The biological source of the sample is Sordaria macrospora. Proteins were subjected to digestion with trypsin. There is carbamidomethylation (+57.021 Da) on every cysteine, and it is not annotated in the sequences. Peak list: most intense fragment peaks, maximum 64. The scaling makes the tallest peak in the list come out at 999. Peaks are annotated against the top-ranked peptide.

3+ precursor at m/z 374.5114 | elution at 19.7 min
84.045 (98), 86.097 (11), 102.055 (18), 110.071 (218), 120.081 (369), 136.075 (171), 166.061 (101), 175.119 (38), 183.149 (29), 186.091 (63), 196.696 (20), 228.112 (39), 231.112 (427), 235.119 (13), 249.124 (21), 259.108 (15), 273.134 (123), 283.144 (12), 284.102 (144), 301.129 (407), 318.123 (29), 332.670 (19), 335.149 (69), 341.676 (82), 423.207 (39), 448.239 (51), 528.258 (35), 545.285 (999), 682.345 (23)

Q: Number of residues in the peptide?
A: Number of residues: 8.

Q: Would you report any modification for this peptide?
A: None.

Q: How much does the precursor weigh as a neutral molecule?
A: 1120.512 Da. Working: subtract the proton mass 1.00728 from the m/z, then multiply by 3.

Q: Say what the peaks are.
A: [(84.045, "immonium E-H2O"), (86.097, "immonium L/I"), (102.055, "a1+"), (110.071, "immonium H"), (120.081, "immonium F"), (136.075, "immonium Y"), (175.119, "y1+"), (235.119, "int HP"), (249.124, "a2+"), (259.108, "b2-H2O+"), (273.134, "int YH-CO"), (301.129, "int YH"), (318.123, "y2-NH3+"), (335.149, "y2+"), (341.676, "y5++"), (423.207, "y6++"), (528.258, "y4-NH3+"), (545.285, "y4+"), (682.345, "y5+")]

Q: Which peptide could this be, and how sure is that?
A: EFYHPICR (99%)